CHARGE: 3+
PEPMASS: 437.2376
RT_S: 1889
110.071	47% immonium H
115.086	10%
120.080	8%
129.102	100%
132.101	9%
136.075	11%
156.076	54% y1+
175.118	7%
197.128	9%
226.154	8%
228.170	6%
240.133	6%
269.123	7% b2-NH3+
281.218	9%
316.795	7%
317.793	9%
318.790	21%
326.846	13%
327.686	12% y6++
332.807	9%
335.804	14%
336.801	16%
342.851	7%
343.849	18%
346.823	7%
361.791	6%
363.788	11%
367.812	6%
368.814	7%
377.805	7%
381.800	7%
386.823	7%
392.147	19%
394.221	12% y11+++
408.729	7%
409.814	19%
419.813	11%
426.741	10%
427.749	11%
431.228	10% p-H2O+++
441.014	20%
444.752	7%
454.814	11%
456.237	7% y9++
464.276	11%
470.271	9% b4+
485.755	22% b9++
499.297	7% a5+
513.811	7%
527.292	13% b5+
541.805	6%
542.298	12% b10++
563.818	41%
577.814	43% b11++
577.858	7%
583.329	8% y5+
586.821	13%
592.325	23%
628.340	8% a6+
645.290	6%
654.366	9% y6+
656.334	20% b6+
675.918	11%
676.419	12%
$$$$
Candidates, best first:
- ERIAGEASRLAH (confidence 99%)
Monoisotopic mass: 1308.6898 Da
Cleavages seen: 9 of 11
Measured neutral mass: 1308.691 Da

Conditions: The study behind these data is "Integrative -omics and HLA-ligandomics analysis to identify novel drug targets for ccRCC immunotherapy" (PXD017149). Origin (species): Homo sapiens. HLA ligandomics of clear cell renal cell carcinoma tumors, paired non-tumor kidney tissue and benign tissues was used to find tumor-exclusive HLA-presented peptides. These were intersected with ccRCC-enriched pathway genes from transcriptomics to propose immunotherapy targets. Sample details: material: tumor tissue; clinical group: clear cell renal cell carcinoma; extract: HLA class II peptides (Tü39 and L243 immunoprecipitation). Proteolytic digestion was not part of the sample preparation. Instrument = LTQ Orbitrap; fragmentation = HCD.